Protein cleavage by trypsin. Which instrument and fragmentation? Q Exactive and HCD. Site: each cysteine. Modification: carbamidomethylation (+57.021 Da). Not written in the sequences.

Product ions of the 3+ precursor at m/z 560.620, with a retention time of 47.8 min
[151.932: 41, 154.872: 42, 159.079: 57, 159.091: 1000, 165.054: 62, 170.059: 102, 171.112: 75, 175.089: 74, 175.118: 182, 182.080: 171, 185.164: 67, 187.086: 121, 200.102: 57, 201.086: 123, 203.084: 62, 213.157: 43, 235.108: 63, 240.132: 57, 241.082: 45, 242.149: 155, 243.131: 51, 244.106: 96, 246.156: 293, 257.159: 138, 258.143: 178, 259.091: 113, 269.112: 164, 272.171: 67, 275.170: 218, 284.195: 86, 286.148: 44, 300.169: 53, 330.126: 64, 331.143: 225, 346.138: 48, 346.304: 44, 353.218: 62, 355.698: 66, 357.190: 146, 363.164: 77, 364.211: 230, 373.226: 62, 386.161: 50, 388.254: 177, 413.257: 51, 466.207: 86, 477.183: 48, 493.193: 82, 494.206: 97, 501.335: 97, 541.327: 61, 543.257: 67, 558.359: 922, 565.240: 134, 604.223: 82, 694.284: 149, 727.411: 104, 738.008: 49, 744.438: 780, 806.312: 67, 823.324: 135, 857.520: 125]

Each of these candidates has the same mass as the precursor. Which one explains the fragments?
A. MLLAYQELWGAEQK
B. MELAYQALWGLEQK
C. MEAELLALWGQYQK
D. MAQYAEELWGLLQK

MAQYAEELWGLLQK, option D. The number of matched b and y ions is 1 for A, 1 for B, 1 for C and 12 for D.

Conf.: 0.99
Ions assigned: immonium W (159.09); internal GL (171.11); a2 (175.09); internal AQ (200.10); internal AE (201.09); b2 (203.08); internal YA (235.11); internal EE-18 (241.08); internal LQ (242.15); internal EL (243.13); internal WG (244.11); y2-18 (257.16); y2-17 (258.14); internal EE (259.09); y2 (275.17); internal GLL (284.20); internal LW (300.17); internal AEE (330.13); b3 (331.14); internal LWG (357.19); internal AQY (363.16); y6-17^2 (364.21); y3 (388.25); a4 (466.21); b4-17 (477.18); internal YAEE (493.19); b4 (494.21); y4 (501.34); y5-17 (541.33); y5 (558.36); b5 (565.24); b6 (694.28); y6-17 (727.41); y6 (744.44); b7 (823.32); y7 (857.52)